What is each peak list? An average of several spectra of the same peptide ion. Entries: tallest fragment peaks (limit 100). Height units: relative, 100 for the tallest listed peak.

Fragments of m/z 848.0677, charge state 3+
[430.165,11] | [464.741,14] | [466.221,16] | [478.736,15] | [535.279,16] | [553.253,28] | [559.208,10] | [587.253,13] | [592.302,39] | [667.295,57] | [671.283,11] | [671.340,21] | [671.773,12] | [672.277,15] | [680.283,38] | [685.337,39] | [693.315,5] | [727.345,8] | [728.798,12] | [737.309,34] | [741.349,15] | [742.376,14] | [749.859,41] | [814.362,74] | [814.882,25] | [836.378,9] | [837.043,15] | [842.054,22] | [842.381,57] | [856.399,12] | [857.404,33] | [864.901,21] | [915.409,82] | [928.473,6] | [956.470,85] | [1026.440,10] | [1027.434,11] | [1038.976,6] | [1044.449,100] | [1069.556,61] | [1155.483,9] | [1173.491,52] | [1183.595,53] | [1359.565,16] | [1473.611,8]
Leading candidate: IAISHGYDVINWEETFNSFGDK, probability 0.99
Modifications: none
Formula: C116H164N28O37
Share of listed intensity explained: 92%
Annotation:
NWE internal: 430.17
y4+: 466.22
b9++: 478.74
b10++: 535.28
y5+: 553.25
NWEE internal: 559.21
y10++: 587.25
b11++: 592.30
y6+: 667.30
y11-H2O++: 671.28
y11-NH3++: 671.77
y11-NH3++ iso1: 672.28
y11++: 680.28
b12++: 685.34
y12-NH3++: 728.80
y12++: 737.31
b13-NH3++: 741.35
b7+: 742.38
b13++: 749.86
y7+: 814.36
precursor-H2O+++: 842.05
precursor-NH3+++: 842.38
b15-NH3++: 856.40
b8+: 857.40
b15++: 864.90
y8+: 915.41
a9+: 928.47
b9+: 956.47
y9-H2O+: 1026.44
y9-NH3+: 1027.43
b18++: 1038.98
y9+: 1044.45
b10+: 1069.56
y10-H2O+: 1155.48
y10+: 1173.49
b11+: 1183.60
y11+: 1359.57
y12+: 1473.61

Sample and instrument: Origin (species): Zea mays. Fragmentation was carried out by CID.